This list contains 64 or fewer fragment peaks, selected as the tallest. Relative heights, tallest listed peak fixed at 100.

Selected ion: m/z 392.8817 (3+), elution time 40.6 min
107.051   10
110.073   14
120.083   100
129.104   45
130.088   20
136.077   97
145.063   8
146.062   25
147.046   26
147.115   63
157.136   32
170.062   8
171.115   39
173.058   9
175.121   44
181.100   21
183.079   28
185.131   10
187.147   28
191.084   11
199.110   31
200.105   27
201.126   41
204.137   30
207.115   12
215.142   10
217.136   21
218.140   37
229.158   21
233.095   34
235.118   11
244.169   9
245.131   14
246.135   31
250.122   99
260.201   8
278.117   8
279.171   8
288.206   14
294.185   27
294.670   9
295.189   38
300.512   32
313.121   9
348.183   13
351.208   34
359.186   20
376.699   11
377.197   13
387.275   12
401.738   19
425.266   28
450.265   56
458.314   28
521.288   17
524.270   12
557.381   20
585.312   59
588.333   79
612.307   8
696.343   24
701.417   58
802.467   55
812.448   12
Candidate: NYPTIYHLR 0.99
Precursor mass error: +12.3 ppm
Intensity explained: 36%
Bond coverage: 7 of 8
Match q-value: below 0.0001
Measured neutral mass: 1175.623 Da
Fragment annotation: 250.122 = a(2) | 136.077 = imm. Y | 588.333 = y(4) | 701.417 = y(5) | 450.265 = y(7)(2+) | 802.467 = y(6) | 175.121 = y(1) | 351.208 = y(5)(2+) | 300.512 = y(7)(3+) | 425.266 = y(3) | 401.738 = y(6)(2+) | 110.073 = imm. H | 288.206 = y(2) | 294.670 = y(4)(2+) | 278.117 = b(2)

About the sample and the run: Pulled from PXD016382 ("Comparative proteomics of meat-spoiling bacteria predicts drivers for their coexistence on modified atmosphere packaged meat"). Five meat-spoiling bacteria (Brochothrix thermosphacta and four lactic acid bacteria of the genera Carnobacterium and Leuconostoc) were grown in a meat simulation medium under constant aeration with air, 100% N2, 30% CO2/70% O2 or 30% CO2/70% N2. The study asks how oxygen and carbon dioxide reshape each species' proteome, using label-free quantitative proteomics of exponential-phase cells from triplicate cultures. Sample conditions: material: bacterial cells; medium: meat simulation medium; time: exponential growth phase. Digested with trypsin. Acquisition details: instrument Q Exactive HF-X, fragmentation HCD.